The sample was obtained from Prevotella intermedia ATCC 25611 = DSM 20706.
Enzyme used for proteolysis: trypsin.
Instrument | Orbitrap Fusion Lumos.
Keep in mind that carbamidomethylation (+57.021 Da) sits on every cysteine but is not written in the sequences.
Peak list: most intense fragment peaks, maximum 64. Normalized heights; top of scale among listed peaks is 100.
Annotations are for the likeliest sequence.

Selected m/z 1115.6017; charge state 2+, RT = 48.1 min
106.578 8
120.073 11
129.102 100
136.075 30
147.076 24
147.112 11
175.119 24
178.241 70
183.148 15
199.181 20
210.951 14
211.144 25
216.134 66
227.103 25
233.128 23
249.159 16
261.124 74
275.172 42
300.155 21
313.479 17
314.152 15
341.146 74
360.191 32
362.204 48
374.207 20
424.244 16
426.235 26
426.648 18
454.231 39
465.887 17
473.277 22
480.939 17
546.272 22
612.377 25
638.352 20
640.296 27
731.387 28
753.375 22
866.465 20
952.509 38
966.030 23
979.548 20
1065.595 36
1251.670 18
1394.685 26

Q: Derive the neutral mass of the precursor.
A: It is 2229.189 Da, since (m/z − 1.00728) × 2 gives that value.

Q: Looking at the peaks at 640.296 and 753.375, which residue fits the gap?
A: Gap 113.079: leucine or isoleucine (L/I), residue mass 113.084.

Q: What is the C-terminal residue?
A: Glutamine, written Q.

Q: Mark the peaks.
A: 147.076 -> y1 +Q, 275.172 -> y2 +K, 362.204 -> y3 +S, 638.352 -> y5 +LY, 866.465 -> y7 +VE, 979.548 -> y8 +I, 966.030 -> y16^2+, 300.155 -> b3 +ADI, 640.296 -> b6 +PEN, 753.375 -> b7 +I, 1251.670 -> b11, 341.146 -> int(PEN), 454.231 -> int(IPEN), 136.075 -> imm Y

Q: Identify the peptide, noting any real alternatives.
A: ADIPENIKEQLIVELYSKQ [0.99]